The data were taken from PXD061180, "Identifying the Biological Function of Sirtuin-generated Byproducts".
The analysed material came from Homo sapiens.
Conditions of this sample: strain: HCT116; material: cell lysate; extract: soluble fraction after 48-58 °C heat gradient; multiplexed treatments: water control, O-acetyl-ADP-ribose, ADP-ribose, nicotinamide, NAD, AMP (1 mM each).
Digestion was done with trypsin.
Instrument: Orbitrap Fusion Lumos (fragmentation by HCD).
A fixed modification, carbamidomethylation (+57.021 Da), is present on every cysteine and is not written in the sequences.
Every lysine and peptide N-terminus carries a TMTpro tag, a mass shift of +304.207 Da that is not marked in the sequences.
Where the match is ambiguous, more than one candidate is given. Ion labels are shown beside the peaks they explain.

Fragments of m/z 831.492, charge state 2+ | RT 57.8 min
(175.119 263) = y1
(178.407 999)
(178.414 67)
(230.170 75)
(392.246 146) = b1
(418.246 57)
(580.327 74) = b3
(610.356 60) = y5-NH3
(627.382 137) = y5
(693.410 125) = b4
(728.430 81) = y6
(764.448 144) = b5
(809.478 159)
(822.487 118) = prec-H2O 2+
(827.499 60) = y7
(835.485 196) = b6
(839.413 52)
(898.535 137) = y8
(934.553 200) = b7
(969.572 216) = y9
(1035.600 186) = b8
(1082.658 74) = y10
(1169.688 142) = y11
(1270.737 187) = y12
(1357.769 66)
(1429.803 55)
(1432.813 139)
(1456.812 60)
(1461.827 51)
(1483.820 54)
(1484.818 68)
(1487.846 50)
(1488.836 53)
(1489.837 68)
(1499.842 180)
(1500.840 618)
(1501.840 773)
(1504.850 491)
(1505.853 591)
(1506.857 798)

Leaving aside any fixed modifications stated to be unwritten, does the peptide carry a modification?
No, nothing to report.

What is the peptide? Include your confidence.
STSLAAVTPIIER (confident, 99%)

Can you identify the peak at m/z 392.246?
mz=392.246; ion=b1; description=the first residue (S), charge 1+

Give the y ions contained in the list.
y1, y5, y6, y7, y8, y9, y10, y11 and y12.

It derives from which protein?
Ufm1-specific protease 2 (UFSP2, Q9NUQ7), residues 124 to 136.

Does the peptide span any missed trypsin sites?
It has none.